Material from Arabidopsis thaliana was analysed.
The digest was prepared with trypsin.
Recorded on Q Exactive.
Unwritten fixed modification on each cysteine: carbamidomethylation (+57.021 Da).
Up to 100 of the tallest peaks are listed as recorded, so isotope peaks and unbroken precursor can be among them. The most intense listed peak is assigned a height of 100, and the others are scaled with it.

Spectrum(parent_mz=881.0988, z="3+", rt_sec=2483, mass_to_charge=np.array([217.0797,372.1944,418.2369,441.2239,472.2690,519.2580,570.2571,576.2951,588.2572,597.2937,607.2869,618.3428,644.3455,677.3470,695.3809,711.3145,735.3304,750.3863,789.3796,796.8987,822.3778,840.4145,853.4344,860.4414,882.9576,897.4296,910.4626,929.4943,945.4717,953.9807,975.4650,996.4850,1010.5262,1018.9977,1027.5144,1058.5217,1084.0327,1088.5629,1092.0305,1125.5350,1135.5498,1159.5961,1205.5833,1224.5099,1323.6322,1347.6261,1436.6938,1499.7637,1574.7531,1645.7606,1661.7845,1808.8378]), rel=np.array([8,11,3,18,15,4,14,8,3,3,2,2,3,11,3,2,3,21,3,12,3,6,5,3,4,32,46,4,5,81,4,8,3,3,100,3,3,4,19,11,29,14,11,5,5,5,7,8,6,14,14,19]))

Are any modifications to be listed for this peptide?
Yes. Reportable: cyclisation to pyroglutamate on the N-terminus.

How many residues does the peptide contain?
Residues: 25.

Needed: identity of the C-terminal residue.
Lysine (K)

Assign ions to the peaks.
418.24: y4+; 576.30: y6+; 677.35: y7+; 840.41: y8+; 897.43: y9+; 996.49: y10+; 1125.54: y11+; 1436.69: y14+; 796.90: y15++; 853.43: y16++; 910.46: y18++; 953.98: y19++; 1027.51: y20++; 1092.03: y21++; 1135.55: y22++; 372.19: b3+; 588.26: b5+; 735.33: b6+; 822.38: b7+; 1205.58: b11+; 1645.76: b15+; 1574.75: y15-H2O+; 945.47: y19-NH3++; 1019.00: y20-NH3++; 570.26: b5-H2O+; 217.08: internal SE

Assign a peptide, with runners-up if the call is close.
[Gln->pyro-Glu]-QIFSEFSGGIRPVDEVGYTGTGDVK [high, 99%]

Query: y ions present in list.
y4, y6, y7, y8, y9, y10, y11, y14, y15, y16, y18, y19, y20, y21 and y22.

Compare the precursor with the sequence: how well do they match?
Theoretical m/z 881.0975; mass error +1.4 ppm.

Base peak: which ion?
That peak, m/z 1027.5144, is y20++: the last 20 residues (FSGGIRPVDEVGYTGTGDVK), charge 2+.

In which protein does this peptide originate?
2-oxoglutarate dehydrogenase, mitochondrial (At3g55410, F4IWV2), residues 313 to 337; it is shared, with other genes numbering 2.